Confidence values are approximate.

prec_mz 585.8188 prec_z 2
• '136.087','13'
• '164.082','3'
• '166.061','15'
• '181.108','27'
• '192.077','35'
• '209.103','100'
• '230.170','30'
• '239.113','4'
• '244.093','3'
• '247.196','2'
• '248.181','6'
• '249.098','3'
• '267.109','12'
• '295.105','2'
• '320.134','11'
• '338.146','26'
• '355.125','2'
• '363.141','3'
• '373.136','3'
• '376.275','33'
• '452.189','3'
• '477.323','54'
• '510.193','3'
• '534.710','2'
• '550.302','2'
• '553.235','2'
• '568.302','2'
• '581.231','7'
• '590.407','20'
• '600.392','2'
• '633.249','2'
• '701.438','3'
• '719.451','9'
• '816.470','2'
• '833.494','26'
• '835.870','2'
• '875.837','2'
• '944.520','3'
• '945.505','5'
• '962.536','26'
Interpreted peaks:
- a2, 181.108
- b2, 209.103
- cleaved tag, 230.170
- int HE-CO, 239.113
- int EN, 244.093
- int HE-H2O, 249.098
- int HE, 267.109
- b3-H2O, 320.134
- b3, 338.146
- int ENE-H2O, 355.125
- int ENE, 373.136
- y1, 376.275
- b4, 452.189
- y2, 477.323
- int HENE, 510.193
- y7++, 550.302
- a5, 553.235
- b5, 581.231
- y3, 590.407
- y4-H2O, 701.438
- y4, 719.451
- y5-NH3, 816.470
- y5, 833.494
- y6-H2O, 944.520
- y6-NH3, 945.505
- y6, 962.536
Sequence: AHENEITK(tmt) 0.99
Calculated mass: 1169.6243 Da
Mass error: -1.1 ppm
Explained intensity: 82%
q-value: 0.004
Observed mass: 1169.623 Da

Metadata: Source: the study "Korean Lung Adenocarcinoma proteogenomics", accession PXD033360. The material is from Homo sapiens. Sample conditions: material: lung tissue; clinical group: never-smoker lung adenocarcinoma without EGFR or ALK alteration; extract: tryptic peptides, high-pH reversed-phase fraction, global proteome; fraction: 1. Protease: trypsin. MS instrument: Q Exactive | fragmentation: HCD.